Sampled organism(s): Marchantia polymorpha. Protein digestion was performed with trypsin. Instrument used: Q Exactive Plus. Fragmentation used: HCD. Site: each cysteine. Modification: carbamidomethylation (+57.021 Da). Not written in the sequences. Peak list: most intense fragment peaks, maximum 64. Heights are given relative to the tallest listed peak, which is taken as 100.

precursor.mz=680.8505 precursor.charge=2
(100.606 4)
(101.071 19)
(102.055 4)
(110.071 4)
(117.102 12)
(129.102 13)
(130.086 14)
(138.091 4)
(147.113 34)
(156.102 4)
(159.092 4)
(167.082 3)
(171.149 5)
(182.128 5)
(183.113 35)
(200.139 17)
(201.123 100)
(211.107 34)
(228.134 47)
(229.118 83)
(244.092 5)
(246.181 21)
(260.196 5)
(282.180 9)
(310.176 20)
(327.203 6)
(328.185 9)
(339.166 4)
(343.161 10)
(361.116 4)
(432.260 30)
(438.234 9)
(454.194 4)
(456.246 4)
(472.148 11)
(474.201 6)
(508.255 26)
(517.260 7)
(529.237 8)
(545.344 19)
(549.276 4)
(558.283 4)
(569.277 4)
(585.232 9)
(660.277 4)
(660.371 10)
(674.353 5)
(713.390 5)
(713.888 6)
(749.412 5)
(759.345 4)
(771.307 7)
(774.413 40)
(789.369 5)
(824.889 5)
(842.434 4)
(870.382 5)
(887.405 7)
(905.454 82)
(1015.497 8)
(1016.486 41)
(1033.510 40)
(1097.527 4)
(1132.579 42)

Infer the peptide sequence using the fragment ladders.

The precursor sits at m/z 680.8505 with charge 2+, so the neutral mass is 1359.686 Da.

y ladder (C-terminus first), start = water + proton (19.018):
y1 147.113: +128.095 = K
y2 246.181: +99.068 = V
y3 432.260: +186.079 = W
y4 545.344: +113.084 = L/I
y5 660.371: +115.027 = D
y6 774.413: +114.042 = N
y7 905.454: +131.041 = M
y8 1033.510: +128.056 = Q
y9 1132.579: +99.069 = V
Delta mass, final y ion to intact peptide (MH+): 228.11 = tentatively D + L/I, or E + V, order unknown

Series: b; read from: N-terminus; start: a proton (1.007):
b2 229.118: +228.111 = tentatively D + L/I, or E + V, or M + P, order unknown
b3 328.185: +99.067 = V
b4 456.246: +128.061 = Q

Sequence with mass gaps: [228.111]VQMNDLWVK. I and L are not distinguished.

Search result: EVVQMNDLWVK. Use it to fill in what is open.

228.111: EV, 228.111 by calculation
Whole peptide: calculated 1359.686 Da, measured 1359.686.

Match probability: 0.99
Assigned peaks:
mz,ion
101.071,imm Q
102.055,a1
129.102,y1-H2O
130.086,y1-NH3
147.113,y1
159.092,imm W
200.139,VQ-CO internal
201.123,a2
211.107,b2-H2O
228.134,VQ internal
229.118,b2
246.181,y2
310.176,b3-H2O
327.203,VVQ internal
328.185,b3
343.161,NDL internal
361.116,MND internal
432.260,y3
438.234,b4-H2O
456.246,b4
474.201,MNDL internal
508.255,y8-H2O++
517.260,y8++
529.237,NDLW internal
545.344,y4
558.283,y9-NH3++
569.277,b5-H2O
660.371,y5
774.413,y6
905.454,y7
1015.497,y8-H2O
1016.486,y8-NH3
1033.510,y8
1132.579,y9